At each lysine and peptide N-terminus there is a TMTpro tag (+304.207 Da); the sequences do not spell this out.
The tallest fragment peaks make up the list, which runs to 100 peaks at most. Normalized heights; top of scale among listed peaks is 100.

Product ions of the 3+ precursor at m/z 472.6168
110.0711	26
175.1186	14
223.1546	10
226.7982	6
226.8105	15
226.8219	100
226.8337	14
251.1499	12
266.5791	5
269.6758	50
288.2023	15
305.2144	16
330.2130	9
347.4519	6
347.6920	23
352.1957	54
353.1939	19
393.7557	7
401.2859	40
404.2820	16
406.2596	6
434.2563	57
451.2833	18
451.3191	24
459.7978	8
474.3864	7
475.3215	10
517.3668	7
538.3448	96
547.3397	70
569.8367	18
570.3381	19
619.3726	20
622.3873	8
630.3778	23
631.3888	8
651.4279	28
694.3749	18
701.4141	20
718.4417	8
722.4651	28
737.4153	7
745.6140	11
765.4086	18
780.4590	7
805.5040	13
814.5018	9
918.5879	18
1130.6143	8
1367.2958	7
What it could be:
#1 ELM[Oxidation]ALHLLR: firm
PTMs: oxidation on M3
Elemental formula: C57[13C]7H111N15[15N]2O16S
Calculated mass: 1414.8291 Da
Error: -0.4 ppm
Explained intensity: 58%
Cleavages seen: 8 of 8
Protein match: DNA-binding response regulator PhoB (phoB, Q6MP48)
Location: 10-18
Protein's organism: Bdellovibrio bacteriovorus
Precursor neutral mass: 1414.829 Da
Order not fixed by the main ion series: none
Marked peaks:
y1: 175.12
y2: 288.20
y3: 401.29
y4: 538.34
y4(2+): 269.68
y5: 651.43
y6: 722.47
b1: 434.26
b2: 547.34
b3: 694.37
b4: 765.41
y7-CH4SO: 805.50
y8-CH4SO: 918.59
b3-CH4SO: 630.38
b4-CH4SO: 701.41
b5-CH4SO: 814.50
a1: 406.26
a4: 737.42
precursor-CH4SO(3+): 451.28
internal LH-CO: 223.15
internal LH: 251.15
imm H: 110.07
whole tag: 305.21

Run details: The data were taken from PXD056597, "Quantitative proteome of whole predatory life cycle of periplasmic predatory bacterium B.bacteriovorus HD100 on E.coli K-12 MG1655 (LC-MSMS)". Sample: Bdellovibrio bacteriovorus HD100. Sample conditions: strain: HD100 and K-12 MG1655; material: cell pellet; genotype: wild type; medium: Ca/HEPES buffer. The protease used was trypsin. Instrument of acquisition: Orbitrap Fusion Lumos.